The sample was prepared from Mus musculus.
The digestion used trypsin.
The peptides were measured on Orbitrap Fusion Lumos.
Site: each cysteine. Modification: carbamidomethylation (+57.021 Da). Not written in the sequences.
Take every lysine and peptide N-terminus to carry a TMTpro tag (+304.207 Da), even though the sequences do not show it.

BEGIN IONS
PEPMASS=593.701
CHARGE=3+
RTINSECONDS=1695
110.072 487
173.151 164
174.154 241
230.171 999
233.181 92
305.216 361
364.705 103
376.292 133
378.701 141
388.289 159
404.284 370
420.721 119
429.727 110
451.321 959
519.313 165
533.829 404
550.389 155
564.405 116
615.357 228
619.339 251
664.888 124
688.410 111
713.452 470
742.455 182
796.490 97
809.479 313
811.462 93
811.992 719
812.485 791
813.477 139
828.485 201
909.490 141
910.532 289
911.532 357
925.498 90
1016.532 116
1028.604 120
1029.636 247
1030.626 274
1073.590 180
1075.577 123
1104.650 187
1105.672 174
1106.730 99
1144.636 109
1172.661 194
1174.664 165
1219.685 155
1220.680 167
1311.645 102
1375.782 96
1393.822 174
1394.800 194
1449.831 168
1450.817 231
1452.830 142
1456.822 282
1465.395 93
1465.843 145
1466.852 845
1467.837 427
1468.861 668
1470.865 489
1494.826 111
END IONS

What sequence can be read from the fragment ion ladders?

The precursor, m/z 593.701 with charge state 3+, has neutral mass 1778.081 Da.

y series from the C-terminal end, starting value H2O + H+ (19.018):
y1 451.321: +432.303 = K(+304.21)
y2 550.389: +99.068 = V
y3 713.452: +163.063 = Y
y4 828.485: +115.033 = D
Step from the final y ion to the whole peptide (MH+): 950.60 = a gap of unknown composition

In the b series, reading runs from the N-terminus and begins at a proton (1.007):
b1 404.284: +403.277 = V with the terminal +304.21
b2 519.313: +115.029 = D

b 519.313 plus y 828.485 differs from the neutral mass plus two protons by 432.30 = K(+304.21)

The matched peptide reads VDKDYVK and has a calculated mass of 1778.076 Da.

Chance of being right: 0.99
Fragment assignments: {"305.216": "whole tag", "376.292": "a1+", "404.284": "b1+", "451.321": "y1+", "519.313": "b2+", "533.829": "b4++", "550.389": "y2+", "615.357": "b5++", "664.888": "b6++", "688.410": "y6++", "713.452": "y3+", "811.462": "y4-NH3+", "828.485": "y4+"}